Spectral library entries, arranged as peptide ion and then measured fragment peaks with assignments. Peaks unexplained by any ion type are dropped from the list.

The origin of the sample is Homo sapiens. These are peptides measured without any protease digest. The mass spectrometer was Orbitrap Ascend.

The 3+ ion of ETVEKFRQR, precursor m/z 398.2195
120.081 42 imm F
157.108 7 y1-H2O
175.119 17 y1
213.087 6 b2-H2O
303.178 7 y2
303.677 10 y4(2+)
355.207 8 y8(3+)
367.725 25 y5(2+)
392.216 32 p-H2O(3+)
423.241 10 y6-H2O(2+)
532.302 19 y8(2+)
863.484 100 y6
962.555 52 y7
Confidence: high